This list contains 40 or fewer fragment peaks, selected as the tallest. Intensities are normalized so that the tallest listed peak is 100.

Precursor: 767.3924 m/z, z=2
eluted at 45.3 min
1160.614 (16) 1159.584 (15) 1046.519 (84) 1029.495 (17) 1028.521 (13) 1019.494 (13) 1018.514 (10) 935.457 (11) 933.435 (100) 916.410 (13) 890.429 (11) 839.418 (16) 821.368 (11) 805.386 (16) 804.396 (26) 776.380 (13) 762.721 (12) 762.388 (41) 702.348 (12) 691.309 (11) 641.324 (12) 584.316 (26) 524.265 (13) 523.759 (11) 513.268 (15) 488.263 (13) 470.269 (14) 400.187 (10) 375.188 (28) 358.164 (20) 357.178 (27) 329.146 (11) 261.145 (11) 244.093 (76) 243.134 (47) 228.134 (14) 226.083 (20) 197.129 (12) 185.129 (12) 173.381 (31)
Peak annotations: 185.129 (b2), 226.083 (internal-NE-H2O), 228.134 (internal-LN), 243.134 (y2-H2O), 244.093 (internal-NE), 261.145 (y2), 329.146 (internal-AQE), 357.178 (y3-H2O), 358.164 (y3-NH3), 375.188 (y3), 400.187 (internal-AAQE), 513.268 (b5), 641.324 (b7), 804.396 (b8), 916.410 (b9-NH3), 933.435 (b9), 1029.495 (b10-NH3), 1046.519 (b10)
Match: IAAQEAGYELLNEL
How sure: firm, 99%
Molecular formula: C68H108N16O24 | Theoretical neutral mass: 1532.7722 Da | Mass error: -1.3 ppm | Matched intensity: 61% | Organism: Ferrimicrobium acidiphilum | Precursor neutral mass: 1532.770 Da | Residues the ladder does not order: I1-A2, A3-E5, A6-G7, E13-L14

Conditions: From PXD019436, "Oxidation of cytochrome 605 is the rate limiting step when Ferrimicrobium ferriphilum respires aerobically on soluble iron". The sample derives from Ferrimicrobium acidiphilum DSM 19497. The sample: strain: DSM 19497; material: cells. Digested with trypsin. Instrument: Orbitrap Fusion, HCD.